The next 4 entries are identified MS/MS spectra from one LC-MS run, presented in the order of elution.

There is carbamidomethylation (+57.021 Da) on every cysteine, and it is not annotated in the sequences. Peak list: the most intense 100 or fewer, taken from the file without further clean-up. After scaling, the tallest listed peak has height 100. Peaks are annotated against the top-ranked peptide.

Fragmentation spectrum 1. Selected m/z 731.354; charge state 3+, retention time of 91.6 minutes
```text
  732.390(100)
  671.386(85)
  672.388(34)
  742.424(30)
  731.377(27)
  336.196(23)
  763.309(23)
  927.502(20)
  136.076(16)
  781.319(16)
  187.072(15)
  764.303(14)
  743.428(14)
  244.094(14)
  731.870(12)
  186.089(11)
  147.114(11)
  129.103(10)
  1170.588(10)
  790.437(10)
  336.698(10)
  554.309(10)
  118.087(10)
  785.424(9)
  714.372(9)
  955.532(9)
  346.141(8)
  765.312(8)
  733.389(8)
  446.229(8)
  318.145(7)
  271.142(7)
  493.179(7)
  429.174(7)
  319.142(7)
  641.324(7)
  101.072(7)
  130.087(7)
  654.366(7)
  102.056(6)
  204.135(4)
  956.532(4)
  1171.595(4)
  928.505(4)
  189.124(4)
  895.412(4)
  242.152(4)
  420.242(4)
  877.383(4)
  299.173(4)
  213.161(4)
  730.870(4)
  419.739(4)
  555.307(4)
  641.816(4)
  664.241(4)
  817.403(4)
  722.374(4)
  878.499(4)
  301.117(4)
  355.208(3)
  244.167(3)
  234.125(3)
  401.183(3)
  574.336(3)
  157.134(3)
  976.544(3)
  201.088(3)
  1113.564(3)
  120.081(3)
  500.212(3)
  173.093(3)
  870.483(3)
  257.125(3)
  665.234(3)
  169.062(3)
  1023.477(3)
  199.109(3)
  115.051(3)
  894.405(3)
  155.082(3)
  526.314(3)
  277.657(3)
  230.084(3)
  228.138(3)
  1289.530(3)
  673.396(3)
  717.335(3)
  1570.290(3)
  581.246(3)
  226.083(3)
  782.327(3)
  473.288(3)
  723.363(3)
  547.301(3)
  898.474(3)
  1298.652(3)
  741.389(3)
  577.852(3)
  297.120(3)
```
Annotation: 118.087 = y1, 189.124 = y2, 473.288 = y4, 574.336 = y5, 671.386 = y6, 336.196 = y6²⁺, 742.424 = y7, 870.483 = y8, 927.502 = y9, 1113.564 = y11, 1170.588 = y12, 1298.652 = y13, 201.088 = b2, 781.319 = b7, 894.405 = b8, 299.173 = y3-H2O, 654.366 = y6-NH3, 641.324 = y13-NH3²⁺, 346.141 = b3-H2O, 493.179 = b4-H2O, 664.241 = b6-H2O, 665.234 = b6-NH3, 763.309 = b7-H2O, 764.303 = b7-NH3, 877.383 = b8-NH3, 102.056 = a1, 173.093 = a2, 115.051 = int. GG, 169.062 = int. GE-H2O, 186.089 = int. QG, 187.072 = int. GE, 199.109 = int. PT, 213.161 = int. VL, 226.083 = int. GGE-H2O, 242.152 = int. LQ, 244.094 = int. GGE, 257.125 = int. GQA, 271.142 = int. GNV, 301.117 = int. GGEG, 355.208 = int. PTR, 554.309 = int. PTRQA, 101.072 = imm(Q), 136.076 = imm(Y), 336.698 = y6²⁺ isotope, 672.388 = y6 isotope, 673.396 = y6 2nd isotope, 743.428 = y7 isotope, 765.312 = b7-NH3 isotope, 782.327 = b7 isotope, 928.505 = y9 isotope, 1171.595 = y12 isotope
Proposed sequence: EAYM[Oxidation]GNVLQGGEGQAPTRQAV
Chance of being right: 0.99
Formula: C91H146N28O33S; Taxon: Homo sapiens

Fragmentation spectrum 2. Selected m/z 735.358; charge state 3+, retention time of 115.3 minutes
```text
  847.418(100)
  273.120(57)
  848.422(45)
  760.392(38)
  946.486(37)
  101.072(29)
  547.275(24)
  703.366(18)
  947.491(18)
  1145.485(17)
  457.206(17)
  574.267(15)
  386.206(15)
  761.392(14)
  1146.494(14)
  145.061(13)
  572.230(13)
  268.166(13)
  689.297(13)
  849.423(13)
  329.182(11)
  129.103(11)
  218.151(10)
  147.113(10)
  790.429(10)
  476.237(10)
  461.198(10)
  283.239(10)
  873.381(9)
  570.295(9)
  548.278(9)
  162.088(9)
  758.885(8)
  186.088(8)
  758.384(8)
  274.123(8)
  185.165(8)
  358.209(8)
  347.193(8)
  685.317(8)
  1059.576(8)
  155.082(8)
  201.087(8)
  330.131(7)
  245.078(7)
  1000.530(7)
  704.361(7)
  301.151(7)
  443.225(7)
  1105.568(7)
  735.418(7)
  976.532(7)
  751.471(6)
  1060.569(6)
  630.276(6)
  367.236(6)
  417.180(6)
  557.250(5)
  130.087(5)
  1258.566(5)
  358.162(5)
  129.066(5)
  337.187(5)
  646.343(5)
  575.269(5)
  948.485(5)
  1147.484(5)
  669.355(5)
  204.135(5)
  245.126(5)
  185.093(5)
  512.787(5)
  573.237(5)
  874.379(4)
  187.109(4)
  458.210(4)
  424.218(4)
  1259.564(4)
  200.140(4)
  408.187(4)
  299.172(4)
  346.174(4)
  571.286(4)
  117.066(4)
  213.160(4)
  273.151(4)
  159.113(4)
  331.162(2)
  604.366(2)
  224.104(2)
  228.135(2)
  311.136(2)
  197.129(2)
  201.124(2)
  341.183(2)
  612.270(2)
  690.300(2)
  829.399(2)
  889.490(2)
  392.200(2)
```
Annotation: 147.113 = y1, 218.151 = y2, 347.193 = y3, 476.237 = y4, 547.275 = y5, 646.343 = y6, 703.366 = y7, 760.392 = y8, 847.418 = y9, 946.486 = y10, 1059.576 = y11, 758.384 = y16²⁺, 145.061 = b2, 273.120 = b3, 386.206 = b4, 443.225 = b5, 574.267 = b6, 689.297 = b7, 873.381 = b9, 1145.485 = b12, 1258.566 = b13, 129.103 = y1-H2O, 130.087 = y1-NH3, 200.140 = y2-H2O, 201.124 = y2-NH3, 329.182 = y3-H2O, 117.066 = a2, 245.126 = a3, 358.209 = a4, 159.113 = int. VS-CO, 185.093 = int. PS, 185.165 = int. LV-CO, 186.088 = int. GQ, 187.109 = int. VS, 201.087 = int. AE, 213.160 = int. LV, 228.135 = int. GVA, 299.172 = int. GQI, 301.151 = int. VSGG, 330.131 = int. AEE, 417.180 = int. IGMD, 457.206 = int. PSSGQ, 101.072 = imm(Q), 274.123 = b3 isotope, 458.210 = int. PSSGQ isotope, 548.278 = y5 isotope, 575.269 = b6 isotope, 690.300 = b7 isotope, 758.885 = y16²⁺ isotope, 761.392 = y8 isotope, 848.422 = y9 isotope, 849.423 = y9 2nd isotope, 874.379 = b9 isotope, 947.491 = y10 isotope, 1146.494 = b12 isotope, 1259.564 = b13 isotope
Proposed sequence: SGQIGMDPSSGQLVSGGVAEEAK
Chance of being right: 0.99
Formula: C90H150N26O36S; Taxon: Homo sapiens

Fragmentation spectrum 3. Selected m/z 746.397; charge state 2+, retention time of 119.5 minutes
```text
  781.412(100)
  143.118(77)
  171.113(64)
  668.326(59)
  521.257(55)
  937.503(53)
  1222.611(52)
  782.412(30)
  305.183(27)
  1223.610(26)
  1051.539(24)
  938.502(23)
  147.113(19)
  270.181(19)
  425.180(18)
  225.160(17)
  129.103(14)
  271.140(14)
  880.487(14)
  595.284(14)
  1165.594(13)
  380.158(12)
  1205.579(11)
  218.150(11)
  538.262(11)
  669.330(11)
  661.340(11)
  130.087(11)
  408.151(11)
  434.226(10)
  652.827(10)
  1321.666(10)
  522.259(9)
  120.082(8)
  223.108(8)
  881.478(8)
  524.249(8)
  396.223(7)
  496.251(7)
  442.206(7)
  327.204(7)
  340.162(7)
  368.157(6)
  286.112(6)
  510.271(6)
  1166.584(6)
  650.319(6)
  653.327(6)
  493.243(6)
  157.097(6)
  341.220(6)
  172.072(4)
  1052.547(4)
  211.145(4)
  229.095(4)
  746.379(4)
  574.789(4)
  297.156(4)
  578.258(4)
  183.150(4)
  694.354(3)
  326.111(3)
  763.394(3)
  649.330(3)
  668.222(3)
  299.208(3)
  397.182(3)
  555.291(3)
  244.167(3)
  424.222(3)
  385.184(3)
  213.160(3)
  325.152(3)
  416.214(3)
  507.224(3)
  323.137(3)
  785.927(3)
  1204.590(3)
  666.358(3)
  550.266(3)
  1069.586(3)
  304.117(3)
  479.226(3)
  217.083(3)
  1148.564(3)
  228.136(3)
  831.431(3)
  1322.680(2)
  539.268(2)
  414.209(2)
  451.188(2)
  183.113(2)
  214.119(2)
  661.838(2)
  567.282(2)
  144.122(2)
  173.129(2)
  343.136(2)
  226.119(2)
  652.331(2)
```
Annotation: 147.113 = y1, 218.150 = y2, 305.183 = y3, 434.226 = y4, 521.257 = y5, 668.326 = y6, 781.412 = y7, 880.487 = y8, 937.503 = y9, 1051.539 = y10, 1165.594 = y11, 1222.611 = y12, 1321.666 = y13, 661.340 = y13²⁺, 171.113 = b2, 270.181 = b3, 327.204 = b4, 555.291 = b6, 129.103 = y1-H2O, 130.087 = y1-NH3, 416.214 = y4-H2O, 650.319 = y6-H2O, 763.394 = y7-H2O, 1148.564 = y11-NH3, 574.789 = y11-NH3²⁺, 1204.590 = y12-H2O, 1205.579 = y12-NH3, 652.331 = y13-H2O²⁺, 652.827 = y13-NH3²⁺, 424.222 = b5-NH3, 538.262 = b6-NH3, 595.284 = b7-NH3, 694.354 = b8-NH3, 143.118 = a2, 299.208 = a4, 157.097 = int. VG, 172.072 = int. GN, 213.160 = int. IV, 217.083 = int. SE, 229.095 = int. NN, 271.140 = int. VGN, 304.117 = int. SES, 343.136 = int. GNNG, 385.184 = int. VGNN, 120.082 = imm(F), 144.122 = a2 isotope, 522.259 = y5 isotope, 539.268 = b6-NH3 isotope, 653.327 = y13-NH3²⁺ isotope, 661.838 = y13²⁺ isotope, 669.330 = y6 isotope, 782.412 = y7 isotope, 938.502 = y9 isotope, 1052.547 = y10 isotope, 1223.610 = y12 isotope, 1322.680 = y13 isotope
Proposed sequence: GIVGNNGVLFSESAK
Chance of being right: 0.99
Formula: C65H106N18O22; Taxon: Homo sapiens

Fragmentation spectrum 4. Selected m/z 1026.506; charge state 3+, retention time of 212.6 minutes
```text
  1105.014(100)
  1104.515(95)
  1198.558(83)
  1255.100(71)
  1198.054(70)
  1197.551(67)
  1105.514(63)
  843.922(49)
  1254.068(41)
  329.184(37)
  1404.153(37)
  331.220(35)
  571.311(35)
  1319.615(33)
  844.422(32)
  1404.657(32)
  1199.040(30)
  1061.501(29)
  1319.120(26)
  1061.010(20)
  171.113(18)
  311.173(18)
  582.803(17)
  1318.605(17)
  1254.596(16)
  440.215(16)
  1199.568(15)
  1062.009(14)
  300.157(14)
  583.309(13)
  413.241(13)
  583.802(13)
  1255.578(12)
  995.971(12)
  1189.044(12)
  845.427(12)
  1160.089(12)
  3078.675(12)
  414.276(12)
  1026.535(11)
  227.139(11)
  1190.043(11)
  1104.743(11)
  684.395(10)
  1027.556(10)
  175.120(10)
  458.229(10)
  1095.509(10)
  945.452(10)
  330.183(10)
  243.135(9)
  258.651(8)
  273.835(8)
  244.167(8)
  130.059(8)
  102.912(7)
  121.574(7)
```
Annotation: 175.120 = y1, 331.220 = y2, 582.803 = y9²⁺, 843.922 = y13²⁺, 1061.010 = y17²⁺, 1104.515 = y18²⁺, 1197.551 = y19²⁺, 1318.605 = y21²⁺, 329.184 = b4, 571.311 = b6, 684.395 = b7, 1095.509 = y18-H2O²⁺, 1189.044 = y19-NH3²⁺, 311.173 = b4-H2O, 244.167 = a3, 171.113 = int. IG, 243.135 = int. LE, 300.157 = int. GLE, 413.241 = int. IGLE, 583.309 = y9²⁺ isotope, 844.422 = y13²⁺ isotope, 1105.014 = y18²⁺ isotope, 1105.514 = y18²⁺ 2nd isotope, 1198.054 = y19²⁺ isotope, 1198.558 = y19²⁺ 2nd isotope
Proposed sequence: SAIGLELWSMTSDIFFDNFIICADRR
Chance of being right: 0.90
Formula: C138H209N35O41S2; Taxon: Homo sapiens

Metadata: The sample was taken from Homo sapiens. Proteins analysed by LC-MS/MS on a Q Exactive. Sample conditions: method: Q Exactive, LC-MS/MS. Fragmentation mode: HCD.